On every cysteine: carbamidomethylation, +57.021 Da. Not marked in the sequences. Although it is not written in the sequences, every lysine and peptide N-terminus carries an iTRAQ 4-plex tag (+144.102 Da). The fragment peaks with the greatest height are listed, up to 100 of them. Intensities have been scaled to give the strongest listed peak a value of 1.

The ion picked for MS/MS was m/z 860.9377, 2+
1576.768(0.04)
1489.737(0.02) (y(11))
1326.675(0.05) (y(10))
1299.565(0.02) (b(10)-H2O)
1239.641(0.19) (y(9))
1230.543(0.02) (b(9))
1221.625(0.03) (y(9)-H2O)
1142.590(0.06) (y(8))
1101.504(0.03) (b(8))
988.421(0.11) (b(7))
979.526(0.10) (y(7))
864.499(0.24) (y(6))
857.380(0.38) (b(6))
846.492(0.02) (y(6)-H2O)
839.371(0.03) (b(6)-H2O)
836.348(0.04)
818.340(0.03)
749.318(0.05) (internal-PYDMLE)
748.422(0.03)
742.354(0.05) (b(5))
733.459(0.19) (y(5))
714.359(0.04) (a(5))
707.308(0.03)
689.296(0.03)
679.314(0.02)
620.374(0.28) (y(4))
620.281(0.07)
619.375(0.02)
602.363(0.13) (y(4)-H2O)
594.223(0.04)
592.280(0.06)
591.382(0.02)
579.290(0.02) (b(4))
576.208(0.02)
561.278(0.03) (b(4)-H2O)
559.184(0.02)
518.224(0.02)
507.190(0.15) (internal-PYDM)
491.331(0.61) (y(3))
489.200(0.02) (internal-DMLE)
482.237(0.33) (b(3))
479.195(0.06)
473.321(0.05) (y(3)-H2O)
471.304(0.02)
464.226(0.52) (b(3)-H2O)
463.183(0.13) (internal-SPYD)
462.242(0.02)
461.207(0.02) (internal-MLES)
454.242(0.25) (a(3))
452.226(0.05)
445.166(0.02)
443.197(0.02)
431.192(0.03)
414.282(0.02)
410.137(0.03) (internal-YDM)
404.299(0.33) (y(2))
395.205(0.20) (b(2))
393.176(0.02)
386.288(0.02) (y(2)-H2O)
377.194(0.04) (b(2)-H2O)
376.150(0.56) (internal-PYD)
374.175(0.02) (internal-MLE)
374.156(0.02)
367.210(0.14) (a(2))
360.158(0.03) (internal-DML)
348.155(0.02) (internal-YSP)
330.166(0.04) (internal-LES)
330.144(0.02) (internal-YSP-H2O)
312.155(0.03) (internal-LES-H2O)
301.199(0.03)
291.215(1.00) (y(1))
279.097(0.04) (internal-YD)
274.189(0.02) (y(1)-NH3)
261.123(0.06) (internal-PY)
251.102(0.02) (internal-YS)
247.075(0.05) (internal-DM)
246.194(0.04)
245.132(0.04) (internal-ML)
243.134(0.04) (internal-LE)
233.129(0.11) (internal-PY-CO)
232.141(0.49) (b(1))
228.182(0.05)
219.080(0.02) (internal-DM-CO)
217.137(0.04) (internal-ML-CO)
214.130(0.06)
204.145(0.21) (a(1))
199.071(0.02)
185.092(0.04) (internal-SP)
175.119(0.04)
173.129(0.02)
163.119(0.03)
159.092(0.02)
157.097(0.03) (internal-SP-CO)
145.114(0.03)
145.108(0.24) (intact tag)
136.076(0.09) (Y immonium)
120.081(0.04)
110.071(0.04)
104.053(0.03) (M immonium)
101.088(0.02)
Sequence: SYSPYDMLESIK [confident]
Monoisotopic mass: 1719.8633 Da
Explained intensity: 87%
Cleavages seen: 11 of 11
Taxon: Mus musculus
Residues whose order the peaks leave open: none

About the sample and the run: Sampled organism(s): Mus musculus. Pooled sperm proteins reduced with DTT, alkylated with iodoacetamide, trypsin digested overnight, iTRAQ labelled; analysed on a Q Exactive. The digest was prepared with trypsin. Measured on Q Exactive.